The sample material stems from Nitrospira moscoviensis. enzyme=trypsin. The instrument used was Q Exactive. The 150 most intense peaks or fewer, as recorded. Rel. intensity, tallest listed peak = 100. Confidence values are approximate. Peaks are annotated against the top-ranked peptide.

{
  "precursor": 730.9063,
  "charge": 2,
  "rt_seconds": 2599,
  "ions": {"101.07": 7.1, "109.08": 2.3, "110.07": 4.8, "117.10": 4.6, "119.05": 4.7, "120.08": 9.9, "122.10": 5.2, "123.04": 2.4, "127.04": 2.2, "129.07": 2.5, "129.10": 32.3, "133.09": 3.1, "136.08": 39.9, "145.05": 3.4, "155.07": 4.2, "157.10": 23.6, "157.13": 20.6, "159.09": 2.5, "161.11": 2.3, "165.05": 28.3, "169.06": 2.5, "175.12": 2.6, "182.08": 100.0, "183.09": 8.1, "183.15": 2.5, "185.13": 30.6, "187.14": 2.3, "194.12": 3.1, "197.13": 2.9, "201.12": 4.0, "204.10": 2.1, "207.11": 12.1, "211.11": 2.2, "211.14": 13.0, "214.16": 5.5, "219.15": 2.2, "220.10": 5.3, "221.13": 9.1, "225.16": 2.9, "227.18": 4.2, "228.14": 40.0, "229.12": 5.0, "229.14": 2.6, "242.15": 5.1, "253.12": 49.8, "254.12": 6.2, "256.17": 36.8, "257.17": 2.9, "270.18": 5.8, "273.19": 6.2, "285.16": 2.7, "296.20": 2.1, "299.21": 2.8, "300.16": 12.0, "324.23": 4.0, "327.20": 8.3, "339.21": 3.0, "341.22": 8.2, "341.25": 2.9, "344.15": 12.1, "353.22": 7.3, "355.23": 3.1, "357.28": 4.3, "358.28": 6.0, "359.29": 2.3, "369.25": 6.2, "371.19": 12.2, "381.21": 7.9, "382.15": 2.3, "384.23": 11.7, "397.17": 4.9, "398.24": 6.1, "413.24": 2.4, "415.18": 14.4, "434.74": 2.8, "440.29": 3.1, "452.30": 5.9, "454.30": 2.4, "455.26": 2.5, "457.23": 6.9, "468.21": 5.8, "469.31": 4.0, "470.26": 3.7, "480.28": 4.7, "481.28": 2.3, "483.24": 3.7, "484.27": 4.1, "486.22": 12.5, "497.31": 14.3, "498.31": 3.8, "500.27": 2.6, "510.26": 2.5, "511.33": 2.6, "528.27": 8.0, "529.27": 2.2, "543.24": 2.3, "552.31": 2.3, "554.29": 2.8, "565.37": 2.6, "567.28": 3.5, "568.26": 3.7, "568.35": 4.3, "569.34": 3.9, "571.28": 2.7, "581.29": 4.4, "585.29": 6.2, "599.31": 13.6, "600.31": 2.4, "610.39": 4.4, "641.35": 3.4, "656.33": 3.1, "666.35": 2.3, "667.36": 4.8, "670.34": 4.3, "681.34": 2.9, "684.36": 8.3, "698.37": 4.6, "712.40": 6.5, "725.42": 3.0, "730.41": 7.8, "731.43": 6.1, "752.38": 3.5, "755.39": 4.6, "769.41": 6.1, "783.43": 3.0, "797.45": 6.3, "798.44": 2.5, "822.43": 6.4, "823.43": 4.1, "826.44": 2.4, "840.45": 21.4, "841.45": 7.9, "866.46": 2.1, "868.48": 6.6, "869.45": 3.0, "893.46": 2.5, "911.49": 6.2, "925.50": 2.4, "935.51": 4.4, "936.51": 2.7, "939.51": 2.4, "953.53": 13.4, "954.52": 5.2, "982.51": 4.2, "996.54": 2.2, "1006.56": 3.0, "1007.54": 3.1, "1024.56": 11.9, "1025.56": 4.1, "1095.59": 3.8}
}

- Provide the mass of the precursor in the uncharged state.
  Taking the proton mass 1.00728 off the m/z and then multiplying by 2 gives 1459.798 Da.

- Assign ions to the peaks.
  m/z 182.08: y1 +Y
m/z 253.12: y2 +A
m/z 157.10: b2 +GV
m/z 256.17: b3 +V
m/z 384.23: b4 +Q
m/z 497.31: b5 +I
m/z 610.39: b6 +L
m/z 725.42: b7 +D
m/z 840.45: b8 +D
m/z 953.53: b9 +L
m/z 1024.56: b10 +A
m/z 480.28: b5-NH3
m/z 822.43: b8-H2O
m/z 1006.56: b10-H2O
m/z 1007.54: b10-NH3
m/z 129.10: a2
m/z 469.31: a5
m/z 157.13: internal-LA-CO
m/z 185.13: internal-LA
m/z 201.12: internal-LD-CO
m/z 214.16: internal-QI-CO
m/z 227.18: internal-IL
m/z 228.14: internal-VQ
m/z 229.12: internal-LD
m/z 242.15: internal-QI
m/z 300.16: internal-DLA
m/z 327.20: internal-VVQ
m/z 341.22: internal-VQI
m/z 344.15: internal-LDD
m/z 355.23: internal-QIL
m/z 369.25: internal-LAAL
m/z 371.19: internal-DLAA
m/z 415.18: internal-DDLA
m/z 440.29: internal-VVQI
m/z 454.30: internal-VQIL
m/z 457.23: internal-ILDD
m/z 470.26: internal-QILD
m/z 101.07: Q immonium
m/z 136.08: Y immonium
m/z 183.09: y1 isotope
m/z 229.14: internal-VQ isotope
m/z 254.12: y2 isotope
m/z 257.17: b3 isotope
m/z 481.28: b5-NH3 isotope
m/z 841.45: b8 isotope
m/z 1025.56: b10 isotope

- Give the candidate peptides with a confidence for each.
  * GVVQILDDLAALAY - high, 99%

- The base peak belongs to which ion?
  The annotation at m/z 182.08 is y1, which stands for the last residue (Y), charge 1+.

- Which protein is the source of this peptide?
  Viral histone-like protein (hupB, A0A0K2GIF8), residues 24 to 37.

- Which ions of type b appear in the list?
  b2, b3, b4, b5, b6, b7, b8, b9 and b10.